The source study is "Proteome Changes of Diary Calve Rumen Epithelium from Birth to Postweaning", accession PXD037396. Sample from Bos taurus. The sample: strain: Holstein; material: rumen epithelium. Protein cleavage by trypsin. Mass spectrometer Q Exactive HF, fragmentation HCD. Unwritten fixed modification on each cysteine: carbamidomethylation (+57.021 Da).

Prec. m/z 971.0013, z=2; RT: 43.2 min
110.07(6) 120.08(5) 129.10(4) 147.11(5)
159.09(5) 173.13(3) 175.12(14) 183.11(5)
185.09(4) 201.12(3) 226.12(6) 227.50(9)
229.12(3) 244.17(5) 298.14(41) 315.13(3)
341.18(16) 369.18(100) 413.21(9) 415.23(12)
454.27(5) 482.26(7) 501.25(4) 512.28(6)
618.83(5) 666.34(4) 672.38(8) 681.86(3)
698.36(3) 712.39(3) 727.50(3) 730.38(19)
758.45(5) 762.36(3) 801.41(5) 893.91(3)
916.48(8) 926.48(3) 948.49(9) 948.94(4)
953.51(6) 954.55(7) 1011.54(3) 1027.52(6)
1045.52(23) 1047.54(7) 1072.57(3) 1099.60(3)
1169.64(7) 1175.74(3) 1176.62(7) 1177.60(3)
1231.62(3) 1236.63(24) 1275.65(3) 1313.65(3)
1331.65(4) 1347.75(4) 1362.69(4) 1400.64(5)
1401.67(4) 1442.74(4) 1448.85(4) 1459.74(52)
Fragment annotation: Imm-F 120.08; y1-H2O 129.10; y1 147.11; b2 183.11; int PS 185.09; b3 298.14; a4 341.18; b4 369.18; y4 415.23; a5 454.27; b5 482.26; b7 666.34; y6 672.38; y12²⁺ 681.86; y13²⁺ 730.38; y7 801.41; y8 948.49; y9 1047.54; y11 1275.65; y12 1362.69; y13-NH3 1442.74; y13 1459.74
Hits: {"[Delta:H(2)C(2)]-VGDAIPSVEVFEKEPGNK": "90%"}
Calculated mass: 1939.9891 Da | Mass error: -0.5 ppm | Explained intensity: 57% | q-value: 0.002 | Order taken from the database: V1-G2, V8-E9, K13-E14, P15-N17